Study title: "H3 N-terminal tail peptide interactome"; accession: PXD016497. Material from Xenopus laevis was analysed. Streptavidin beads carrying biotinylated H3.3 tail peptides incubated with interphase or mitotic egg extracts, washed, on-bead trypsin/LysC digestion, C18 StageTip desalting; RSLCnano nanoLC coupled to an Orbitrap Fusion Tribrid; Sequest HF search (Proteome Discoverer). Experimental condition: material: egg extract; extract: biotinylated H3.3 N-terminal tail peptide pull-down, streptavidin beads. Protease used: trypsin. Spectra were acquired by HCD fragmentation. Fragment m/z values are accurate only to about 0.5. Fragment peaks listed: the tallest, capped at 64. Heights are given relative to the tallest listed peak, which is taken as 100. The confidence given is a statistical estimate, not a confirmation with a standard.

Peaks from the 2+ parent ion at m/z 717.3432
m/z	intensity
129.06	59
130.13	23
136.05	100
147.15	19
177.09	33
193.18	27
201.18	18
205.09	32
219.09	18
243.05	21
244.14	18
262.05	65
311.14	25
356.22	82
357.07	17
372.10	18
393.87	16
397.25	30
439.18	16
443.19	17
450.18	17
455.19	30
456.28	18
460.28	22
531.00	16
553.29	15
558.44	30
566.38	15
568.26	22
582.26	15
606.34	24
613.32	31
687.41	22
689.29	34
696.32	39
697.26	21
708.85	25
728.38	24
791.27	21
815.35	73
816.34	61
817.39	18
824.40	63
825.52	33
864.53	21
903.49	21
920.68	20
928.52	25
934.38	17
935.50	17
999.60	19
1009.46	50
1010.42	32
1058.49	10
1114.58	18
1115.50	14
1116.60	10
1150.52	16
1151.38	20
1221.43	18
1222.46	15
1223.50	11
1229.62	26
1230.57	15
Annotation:
mz,ion
136.05,Y immonium
177.09,a2
205.09,b2
219.09,y2
262.05,b3
356.22,y3
357.07,y3 isotope
397.25,a4
455.19,y4
568.26,y5
582.26,a6
689.29,y14^2
696.32,y7
697.26,y7 isotope
824.40,y9
825.52,y9 isotope
1009.46,y11
1010.42,y11 isotope
1229.62,y13
1230.57,y13 isotope
Candidate: GFGYGQGAGALVHAE (secure)
Chemical formula: C64H92N18O20
Calculated monoisotopic mass: 1432.6735 Da
Precursor mass error: -1.2 ppm
Matched intensity: 44%
Bond coverage: 10 of 14
Order taken from the database: G5-Q6, G7-A8, G9-A10, A14-E15